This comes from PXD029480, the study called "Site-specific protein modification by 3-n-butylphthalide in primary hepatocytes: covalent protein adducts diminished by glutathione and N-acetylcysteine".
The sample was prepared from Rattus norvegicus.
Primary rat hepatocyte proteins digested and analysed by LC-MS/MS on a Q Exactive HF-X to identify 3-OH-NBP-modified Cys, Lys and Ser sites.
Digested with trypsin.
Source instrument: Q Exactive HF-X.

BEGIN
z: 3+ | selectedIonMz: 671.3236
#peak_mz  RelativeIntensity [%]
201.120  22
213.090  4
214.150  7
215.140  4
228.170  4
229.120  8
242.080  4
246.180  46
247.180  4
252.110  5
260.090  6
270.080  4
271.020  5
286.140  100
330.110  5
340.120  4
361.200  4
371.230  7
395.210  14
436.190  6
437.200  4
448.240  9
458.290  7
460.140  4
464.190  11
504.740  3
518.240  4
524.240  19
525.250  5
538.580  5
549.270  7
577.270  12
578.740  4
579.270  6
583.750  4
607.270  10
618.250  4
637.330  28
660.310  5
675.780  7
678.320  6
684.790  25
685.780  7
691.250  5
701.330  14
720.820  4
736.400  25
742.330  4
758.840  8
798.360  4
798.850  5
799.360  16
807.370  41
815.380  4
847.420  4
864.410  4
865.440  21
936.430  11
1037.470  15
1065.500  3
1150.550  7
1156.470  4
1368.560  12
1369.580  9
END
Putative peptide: GLDLPDGGHLTHGYMSDVK - confident
Modifications: none
Formula: C87H134N24O29S
Monoisotopic mass: 2010.9469 Da
Intensity explained: 48%
Cleavages seen: 12 of 18
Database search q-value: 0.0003
Protein match: Serine hydroxymethyltransferase (Shmt2, A6HQW0)
Taxon: Rattus norvegicus
Neutral mass: 2010.949 Da
Order not fixed by the main ion series: G1-D3, G7-H9, S16-D17, V18-K19
Peak labels:
246.18,y2
448.24,y4
579.27,y5
742.33,y6
799.36,y7
936.43,y8
1037.47,y9
1150.55,y10
701.33,y13^2
758.84,y14^2
807.37,y15^2
286.14,b3
228.17,y2-18
798.36,y15-18^2
798.85,y15-17^2
215.14,LT internal
252.11,GGH internal
464.19,PDGGH internal
577.27,PDGGHL internal